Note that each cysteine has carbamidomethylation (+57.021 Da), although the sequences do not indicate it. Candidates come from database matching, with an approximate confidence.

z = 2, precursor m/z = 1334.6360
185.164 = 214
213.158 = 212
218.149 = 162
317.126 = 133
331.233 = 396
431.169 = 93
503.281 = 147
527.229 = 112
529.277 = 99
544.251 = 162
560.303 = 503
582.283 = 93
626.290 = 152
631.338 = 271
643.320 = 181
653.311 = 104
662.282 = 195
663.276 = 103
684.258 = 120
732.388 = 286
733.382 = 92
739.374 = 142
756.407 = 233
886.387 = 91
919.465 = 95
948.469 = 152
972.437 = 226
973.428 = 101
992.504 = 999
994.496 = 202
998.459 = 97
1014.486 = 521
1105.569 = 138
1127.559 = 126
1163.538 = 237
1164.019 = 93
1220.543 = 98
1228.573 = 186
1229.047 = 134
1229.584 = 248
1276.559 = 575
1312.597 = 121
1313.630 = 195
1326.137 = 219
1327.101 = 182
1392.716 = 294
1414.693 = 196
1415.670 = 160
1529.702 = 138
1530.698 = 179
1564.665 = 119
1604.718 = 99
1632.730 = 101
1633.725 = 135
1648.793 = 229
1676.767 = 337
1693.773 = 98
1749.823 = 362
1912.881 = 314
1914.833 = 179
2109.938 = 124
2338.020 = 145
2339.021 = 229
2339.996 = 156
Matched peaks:
- y2 +AK, 218.15
- y3 +L, 331.23
- y5 +GD, 503.28
- y6 +G, 560.30
- y7 +A, 631.34
- y8 +T, 732.39
- y10 +PY, 992.50
- y11 +L, 1105.57
- y13 +WT, 1392.72
- y14 +D[Cation:Na], 1529.70
- y16 +GY, 1749.82
- y17 +Y, 1912.88
- y22^2, 1228.57
- b2 +IV, 213.16
- b5 +MGQ, 529.28
- b6 +N, 643.32
- b7 +L, 756.41
- b8 +Y, 919.47
- b11 +GYD[Cation:Na], 1276.56
- b14 +WTL, 1676.77
- b21, 2338.02
- b6-17, 626.29
- b7-17, 739.37
- a2, 185.16
- precursor-17^2, 1326.14
- int(MGQ), 317.13
- int(MGQN), 431.17
- y14+i, 1530.70
- b21+i, 2339.02
Possible identities:
1. IVMGQNLYGYDWTLPYTAGGDLAK with a sodium ion in place of a proton (+21.982 Da); the site is not settled [strong, 90%]
Organism: Bacillus atrophaeus

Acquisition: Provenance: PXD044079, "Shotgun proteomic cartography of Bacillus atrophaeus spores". The sample is from Bacillus atrophaeus ATCC 9372. Experimental condition: strain: ATCC 9372; material: spores; extract: SDS-PAGE single band, trypsin digest. The enzyme used for digestion was trypsin. Instrument | Q Exactive HF.